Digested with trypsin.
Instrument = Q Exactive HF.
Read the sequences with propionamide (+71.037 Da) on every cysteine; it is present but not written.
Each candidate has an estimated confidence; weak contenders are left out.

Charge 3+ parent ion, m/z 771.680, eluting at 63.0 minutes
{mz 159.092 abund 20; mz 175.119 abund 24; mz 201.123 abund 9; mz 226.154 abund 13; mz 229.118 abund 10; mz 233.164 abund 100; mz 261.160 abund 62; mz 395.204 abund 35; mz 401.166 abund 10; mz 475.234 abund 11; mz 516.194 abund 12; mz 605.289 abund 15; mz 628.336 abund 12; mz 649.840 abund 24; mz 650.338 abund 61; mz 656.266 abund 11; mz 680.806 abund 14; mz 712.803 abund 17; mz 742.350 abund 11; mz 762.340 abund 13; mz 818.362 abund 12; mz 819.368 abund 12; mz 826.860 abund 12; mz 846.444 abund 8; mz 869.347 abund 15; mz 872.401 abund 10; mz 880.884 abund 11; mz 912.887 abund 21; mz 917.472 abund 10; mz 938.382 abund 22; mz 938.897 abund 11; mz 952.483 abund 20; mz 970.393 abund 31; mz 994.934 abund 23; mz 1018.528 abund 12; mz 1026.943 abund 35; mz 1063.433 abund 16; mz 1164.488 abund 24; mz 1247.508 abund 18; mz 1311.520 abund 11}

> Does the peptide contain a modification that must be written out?
Reportable modification: yes; oxidation on M10.

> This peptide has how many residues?
Number of residues: 20.

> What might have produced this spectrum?
FLLDGDEVIM(ox)TGHCQGDGYR
Probability: 99%
Runners-up: none

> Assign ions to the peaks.
- 233.164: a2
- 261.160: b2
- 1026.943: y18²⁺
- 395.204: y3
- 970.393: y17²⁺
- 175.119: y1
- 1164.488: y10
- 912.887: y16²⁺
- 712.803: y12²⁺
- 1063.433: y9
- 869.347: y7
- 680.806: y12-CH4SO²⁺
- 762.340: y13²⁺
- 826.860: y14²⁺
- 1311.520: y11
- 880.884: y16-CH4SO²⁺
- 656.266: y11²⁺
- 229.118: LD internal
- 401.166: LDGD internal
- 201.123: LD-CO internal

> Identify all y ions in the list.
y1, y3, y7, y9, y10, y11, y12, y13, y14, y16, y17 and y18.